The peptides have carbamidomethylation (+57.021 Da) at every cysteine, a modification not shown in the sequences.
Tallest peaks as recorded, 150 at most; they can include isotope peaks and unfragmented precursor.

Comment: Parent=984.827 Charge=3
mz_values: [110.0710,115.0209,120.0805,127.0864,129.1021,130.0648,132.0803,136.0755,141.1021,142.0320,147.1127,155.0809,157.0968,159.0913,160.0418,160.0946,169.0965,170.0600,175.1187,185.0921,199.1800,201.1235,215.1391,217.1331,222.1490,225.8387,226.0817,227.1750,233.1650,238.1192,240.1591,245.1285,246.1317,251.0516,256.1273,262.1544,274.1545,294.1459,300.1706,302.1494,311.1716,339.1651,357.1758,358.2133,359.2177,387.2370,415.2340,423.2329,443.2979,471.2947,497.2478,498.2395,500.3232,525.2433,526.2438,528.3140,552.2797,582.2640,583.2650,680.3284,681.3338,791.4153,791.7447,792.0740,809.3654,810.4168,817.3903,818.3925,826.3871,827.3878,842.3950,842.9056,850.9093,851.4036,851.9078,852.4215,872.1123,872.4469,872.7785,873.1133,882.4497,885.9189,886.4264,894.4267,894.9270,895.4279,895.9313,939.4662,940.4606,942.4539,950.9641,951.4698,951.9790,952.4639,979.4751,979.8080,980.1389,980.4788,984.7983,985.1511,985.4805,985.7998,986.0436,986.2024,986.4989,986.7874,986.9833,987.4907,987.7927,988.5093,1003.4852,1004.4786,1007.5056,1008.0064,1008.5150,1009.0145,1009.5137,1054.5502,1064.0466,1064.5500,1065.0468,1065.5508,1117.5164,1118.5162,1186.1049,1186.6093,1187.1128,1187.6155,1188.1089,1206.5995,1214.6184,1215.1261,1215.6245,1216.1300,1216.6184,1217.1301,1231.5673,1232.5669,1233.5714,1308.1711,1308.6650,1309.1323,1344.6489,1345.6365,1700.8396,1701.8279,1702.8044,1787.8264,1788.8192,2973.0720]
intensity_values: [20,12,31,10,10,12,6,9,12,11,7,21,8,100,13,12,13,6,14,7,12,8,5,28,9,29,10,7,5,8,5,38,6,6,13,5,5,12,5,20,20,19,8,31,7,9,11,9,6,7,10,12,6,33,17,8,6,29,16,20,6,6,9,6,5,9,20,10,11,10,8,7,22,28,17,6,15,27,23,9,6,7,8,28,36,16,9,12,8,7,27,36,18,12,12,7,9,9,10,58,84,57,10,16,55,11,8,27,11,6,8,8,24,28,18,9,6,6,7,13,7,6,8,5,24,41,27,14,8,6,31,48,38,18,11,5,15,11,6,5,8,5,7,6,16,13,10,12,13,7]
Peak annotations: imm. H (110.0710), imm. F (120.0805), int(GP-CO) (127.0864), int(PA-CO) (141.1021), int(GP) (155.0809), int(SP-CO) (157.0968), imm. W (159.0913), imm. W isotope (160.0946), int(PA) (169.0965), y1+ (175.1187), int(SP) (185.0921), int(LI-CO) (199.1800), int(IS) (201.1235), int(TL) (215.1391), int(PF-CO) (217.1331), b2+ (226.0817), int(LI) (227.1750), int(SPA-H2O) (238.1192), int(PF) (245.1285), int(PF) isotope (246.1317), int(SPA) (256.1273), int(IW) (300.1706), int(GPF) (302.1494), a3+ (311.1716), b3+ (339.1651), int(PAST) (357.1758), int(PFL) (358.2133), int(PFL) isotope (359.2177), int(GPFL) (415.2340), y3+ (423.2329), int(PFLI) (471.2947), a4+ (497.2478), b4+ (525.2433), b4+ isotope (526.2438), y4+ (552.2797), b5+ (582.2640), b5+ isotope (583.2650), y5+ (680.3284), y5+ isotope (681.3338), b7-NH3+ (809.3654), y6+ (817.3903), y6+ isotope (818.3925), b7+ (826.3871), b7+ isotope (827.3878), y14-NH3++ (842.3950), y14++ (850.9093), y14++ isotope (851.4036), y14++ 2nd isotope (851.9078), y22+++ (872.1123), y22+++ isotope (872.4469), y22+++ 2nd isotope (872.7785), y22+++ 3rd isotope (873.1133), y15-NH3++ (885.9189), y15-NH3++ isotope (886.4264), y15++ (894.4267), y15++ isotope (894.9270), y15++ 2nd isotope (895.4279), y15++ 3rd isotope (895.9313), b8+ (939.4662), y16-NH3++ (942.4539), y16++ (950.9641), y16++ isotope (951.4698), y16++ 2nd isotope (951.9790), y7+ (1003.4852), y17++ (1007.5056), y17++ isotope (1008.0064), y17++ 2nd isotope (1008.5150), y17++ 3rd isotope (1009.0145), y18++ (1064.0466), y18++ isotope (1064.5500), y18++ 2nd isotope (1065.0468), y18++ 3rd isotope (1065.5508), y8+ (1117.5164), y8+ isotope (1118.5162), y20++ (1186.1049), y20++ isotope (1186.6093), y20++ 2nd isotope (1187.1128), y20++ 3rd isotope (1187.6155), y21++ (1214.6184), y21++ isotope (1215.1261), y21++ 2nd isotope (1215.6245), y21++ 3rd isotope (1216.1300), y9+ (1231.5673), y9+ isotope (1232.5669), y9+ 2nd isotope (1233.5714), y10+ (1344.6489), y15+ (1787.8264), y15+ isotope (1788.8192)
Candidate sequences:
* [Glu->pyro-Glu]-ENIWGPFLIISPASTLNNWHQEFTR, 0.65
* none of these, 0.35

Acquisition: Organism(s): Homo sapiens. The proteins underwent trypsin digestion. How were the spectra acquired? On Q Exactive, using HCD.